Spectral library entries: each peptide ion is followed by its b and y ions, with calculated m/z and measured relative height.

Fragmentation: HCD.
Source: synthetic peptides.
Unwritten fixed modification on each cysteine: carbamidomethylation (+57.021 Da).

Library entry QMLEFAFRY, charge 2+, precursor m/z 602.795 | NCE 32
pico 182.081 intens. 130 <y1>
pico 260.106 intens. 160 <b2>
pico 338.182 intens. 110 <y2>
pico 373.190 intens. 70 <b3>
pico 485.251 intens. 210 <y3>
pico 512.258 intens. 150 <b8++>
pico 556.288 intens. 540 <y4>
pico 703.356 intens. 900 <y5>
pico 832.399 intens. 780 <y6>
pico 945.483 intens. 1000 <y7>
pico 1076.523 intens. 120 <y8>

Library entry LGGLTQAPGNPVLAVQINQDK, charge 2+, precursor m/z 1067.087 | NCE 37
pico 147.113 intens. 100 <y1>
pico 171.113 intens. 240 <b2>
pico 228.134 intens. 1000 <b3>
pico 262.140 intens. 260 <y2>
pico 341.218 intens. 210 <b4>
pico 390.198 intens. 230 <y3>
pico 442.266 intens. 160 <b5>
pico 504.241 intens. 850 <y4>
pico 570.325 intens. 120 <b6>
pico 617.325 intens. 600 <y5>
pico 641.362 intens. 240 <b7>
pico 745.384 intens. 660 <y6>
pico 844.452 intens. 610 <y7>
pico 846.457 intens. 60 <y16++>
pico 909.479 intens. 70 <b10>
pico 915.489 intens. 620 <y8>
pico 1028.573 intens. 480 <y9>
pico 1127.642 intens. 60 <y10>
pico 1224.695 intens. 550 <y11>
pico 1338.738 intens. 70 <y12>
pico 1395.759 intens. 90 <y13>
pico 1492.812 intens. 450 <y14>
pico 1563.849 intens. 80 <y15>

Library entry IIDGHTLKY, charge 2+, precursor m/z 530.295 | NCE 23
pico 182.081 intens. 250 <y1>
pico 227.175 intens. 410 <b2>
pico 310.176 intens. 110 <y2>
pico 342.202 intens. 60 <b3>
pico 399.224 intens. 10 <b4>
pico 417.211 intens. 140 <y7++>
pico 423.260 intens. 30 <y3>
pico 439.758 intens. 340 <b8++>
pico 473.753 intens. 200 <y8++>
pico 536.283 intens. 50 <b5>
pico 637.330 intens. 80 <b6>
pico 661.367 intens. 40 <y5>
pico 718.388 intens. 130 <y6>
pico 750.414 intens. 180 <b7>
pico 833.415 intens. 1000 <y7>
pico 878.509 intens. 100 <b8>
pico 946.499 intens. 170 <y8>

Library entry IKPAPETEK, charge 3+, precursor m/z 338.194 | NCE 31
pico 147.113 intens. 964 <y1>
pico 205.642 intens. 36 <b4++>
pico 242.186 intens. 125 <b2>
pico 276.155 intens. 303 <y2>
pico 302.153 intens. 428 <y5++>
pico 339.239 intens. 196 <b3>
pico 377.203 intens. 964 <y3>
pico 386.198 intens. 179 <y7++>
pico 410.276 intens. 161 <b4>
pico 450.245 intens. 250 <y8++>
pico 506.246 intens. 518 <y4>
pico 603.298 intens. 1000 <y5>
pico 674.336 intens. 268 <y6>
pico 771.388 intens. 554 <y7>

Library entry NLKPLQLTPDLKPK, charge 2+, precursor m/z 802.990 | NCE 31
pico 147.113 intens. 70 <y1>
pico 228.134 intens. 240 <b2>
pico 244.166 intens. 610 <y2>
pico 356.229 intens. 50 <b3>
pico 372.261 intens. 60 <y3>
pico 453.282 intens. 40 <b4>
pico 485.345 intens. 150 <y4>
pico 566.366 intens. 30 <b5>
pico 625.379 intens. 60 <y11++>
pico 681.411 intens. 60 <b12++>
pico 689.427 intens. 170 <y12++>
pico 694.425 intens. 40 <b6>
pico 697.424 intens. 220 <y6>
pico 798.472 intens. 90 <y7>
pico 807.509 intens. 40 <b7>
pico 908.556 intens. 80 <b8>
pico 911.556 intens. 80 <y8>
pico 1039.615 intens. 50 <y9>
pico 1120.636 intens. 60 <b10>
pico 1152.699 intens. 40 <y10>
pico 1233.720 intens. 60 <b11>
pico 1249.751 intens. 1000 <y11>
pico 1361.815 intens. 100 <b12>
pico 1377.846 intens. 30 <y12>

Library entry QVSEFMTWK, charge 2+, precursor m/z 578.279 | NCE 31
pico 147.113 intens. 320 <y1>
pico 228.134 intens. 130 <b2>
pico 333.192 intens. 350 <y2>
pico 434.240 intens. 340 <y3>
pico 565.280 intens. 320 <y4>
pico 712.349 intens. 600 <y5>
pico 841.391 intens. 170 <y6>
pico 928.423 intens. 1000 <y7>
pico 1027.492 intens. 80 <y8>

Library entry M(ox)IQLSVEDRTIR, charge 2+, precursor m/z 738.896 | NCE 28
pico 175.119 intens. 724 <y1>
pico 261.127 intens. 121 <b2>
pico 288.203 intens. 52 <y2>
pico 389.185 intens. 293 <b3>
pico 389.251 intens. 86 <y3>
pico 502.269 intens. 138 <b4>
pico 544.807 intens. 86 <y9++>
pico 545.352 intens. 1000 <y4>
pico 589.301 intens. 52 <b5>
pico 608.836 intens. 121 <y10++>
pico 660.379 intens. 190 <y5>
pico 817.412 intens. 52 <b7>
pico 932.439 intens. 207 <b8>
pico 975.522 intens. 69 <y8>
pico 1088.606 intens. 69 <y9>
pico 1302.672 intens. 276 <b11>

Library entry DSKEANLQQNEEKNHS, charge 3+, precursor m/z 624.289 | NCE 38
pico 106.050 intens. 80 <y1>
pico 203.066 intens. 160 <b2>
pico 243.109 intens. 620 <y2>
pico 323.146 intens. 100 <b6++>
pico 331.161 intens. 140 <b3>
pico 357.152 intens. 420 <y3>
pico 379.688 intens. 170 <b7++>
pico 429.191 intens. 40 <y7++>
pico 460.204 intens. 450 <b4>
pico 485.247 intens. 320 <y4>
pico 493.220 intens. 80 <y8++>
pico 531.241 intens. 440 <b5>
pico 557.250 intens. 100 <y9++>
pico 613.792 intens. 100 <y10++>
pico 614.289 intens. 380 <y5>
pico 645.284 intens. 1000 <b6>
pico 670.813 intens. 60 <y11++>
pico 706.332 intens. 160 <y12++>
pico 743.332 intens. 290 <y6>
pico 758.368 intens. 340 <b7>
pico 770.853 intens. 100 <y13++>
pico 834.900 intens. 30 <y14++>
pico 857.375 intens. 520 <y7>
pico 886.427 intens. 120 <b8>
pico 985.433 intens. 190 <y8>
pico 1014.485 intens. 30 <b9>
pico 1113.492 intens. 70 <y9>
pico 1226.576 intens. 40 <y10>

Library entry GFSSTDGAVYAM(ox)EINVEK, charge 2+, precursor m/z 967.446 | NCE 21
pico 147.113 intens. 73 <y1>
pico 205.097 intens. 36 <b2>
pico 276.155 intens. 218 <y2>
pico 292.129 intens. 55 <b3>
pico 375.224 intens. 91 <y3>
pico 480.209 intens. 36 <b5>
pico 489.267 intens. 327 <y4>
pico 595.236 intens. 146 <b6>
pico 602.351 intens. 73 <y5>
pico 652.257 intens. 36 <b7>
pico 723.294 intens. 255 <b8>
pico 731.393 intens. 127 <y6>
pico 778.369 intens. 73 <y14++>
pico 821.885 intens. 91 <y15++>
pico 822.363 intens. 491 <b9>
pico 865.401 intens. 146 <y16++>
pico 878.429 intens. 182 <y7>
pico 949.466 intens. 636 <y8>
pico 985.426 intens. 164 <b10>
pico 1056.463 intens. 73 <b11>
pico 1112.529 intens. 1000 <y9>
pico 1203.499 intens. 36 <b12>
pico 1211.598 intens. 455 <y10>
pico 1282.635 intens. 91 <y11>
pico 1332.541 intens. 18 <b13>
pico 1339.656 intens. 236 <y12>
pico 1445.625 intens. 91 <b14>
pico 1454.683 intens. 146 <y13>
pico 1555.731 intens. 55 <y14>
pico 1559.668 intens. 18 <b15>
pico 1642.763 intens. 18 <y15>
pico 1658.737 intens. 55 <b16>
pico 1787.779 intens. 18 <b17>

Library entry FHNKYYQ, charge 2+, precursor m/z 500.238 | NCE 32
pico 147.076 intens. 870 <y1>
pico 285.135 intens. 1000 <b2>
pico 310.140 intens. 270 <y2>
pico 345.672 intens. 120 <b5++>
pico 399.178 intens. 160 <b3>
pico 426.704 intens. 960 <y6++>
pico 427.203 intens. 630 <b6++>
pico 473.203 intens. 130 <y3>
pico 527.273 intens. 140 <b4>
pico 690.336 intens. 230 <b5>
pico 715.341 intens. 560 <y5>
pico 853.399 intens. 240 <b6>

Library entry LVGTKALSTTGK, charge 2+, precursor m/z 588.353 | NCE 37
pico 147.113 intens. 320 <y1>
pico 204.134 intens. 710 <y2>
pico 213.160 intens. 410 <b2>
pico 270.181 intens. 140 <b3>
pico 305.182 intens. 300 <y3>
pico 371.229 intens. 80 <b4>
pico 403.243 intens. 160 <y8++>
pico 406.230 intens. 190 <y4>
pico 453.766 intens. 70 <y9++>
pico 482.277 intens. 450 <y10++>
pico 493.262 intens. 500 <y5>
pico 531.811 intens. 420 <y11++>
pico 570.361 intens. 130 <b6>
pico 606.346 intens. 440 <y6>
pico 677.383 intens. 890 <y7>
pico 683.445 intens. 70 <b7>
pico 770.477 intens. 30 <b8>
pico 805.478 intens. 390 <y8>
pico 871.525 intens. 30 <b9>
pico 906.525 intens. 130 <y9>
pico 963.547 intens. 1000 <y10>
pico 1062.615 intens. 70 <y11>

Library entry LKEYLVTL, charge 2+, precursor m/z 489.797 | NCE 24
pico 132.102 intens. 350 <y1>
pico 233.150 intens. 1000 <y2>
pico 242.186 intens. 70 <b2>
pico 332.218 intens. 70 <y3>
pico 371.229 intens. 20 <b3>
pico 373.726 intens. 30 <b6++>
pico 424.250 intens. 160 <b7++>
pico 445.302 intens. 20 <y4>
pico 534.292 intens. 70 <b4>
pico 647.376 intens. 170 <b5>
pico 746.445 intens. 850 <b6>
pico 847.492 intens. 430 <b7>
pico 865.503 intens. 60 <y7>

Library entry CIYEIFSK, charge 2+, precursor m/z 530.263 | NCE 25
pico 147.113 intens. 20 <y1>
pico 234.145 intens. 70 <y2>
pico 274.122 intens. 300 <b2>
pico 381.213 intens. 90 <y3>
pico 393.705 intens. 30 <y6++>
pico 437.185 intens. 40 <b3>
pico 494.297 intens. 80 <y4>
pico 566.228 intens. 40 <b4>
pico 623.340 intens. 130 <y5>
pico 679.312 intens. 20 <b5>
pico 786.403 intens. 1000 <y6>
pico 899.487 intens. 50 <y7>

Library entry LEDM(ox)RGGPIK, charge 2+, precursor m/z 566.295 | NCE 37
pico 147.113 intens. 1000 <y1>
pico 243.134 intens. 350 <b2>
pico 260.197 intens. 40 <y2>
pico 357.250 intens. 90 <y3>
pico 358.161 intens. 80 <b3>
pico 387.718 intens. 220 <y7++>
pico 388.174 intens. 160 <b7++>
pico 414.271 intens. 50 <y4>
pico 436.700 intens. 50 <b8++>
pico 445.232 intens. 100 <y8++>
pico 471.293 intens. 100 <y5>
pico 509.753 intens. 140 <y9++>
pico 627.394 intens. 70 <y6>
pico 661.297 intens. 30 <b5>
pico 718.319 intens. 20 <b6>
pico 774.429 intens. 120 <y7>
pico 775.340 intens. 730 <b7>
pico 872.393 intens. 120 <b8>
pico 889.456 intens. 190 <y8>
pico 985.477 intens. 180 <b9>
pico 1018.499 intens. 120 <y9>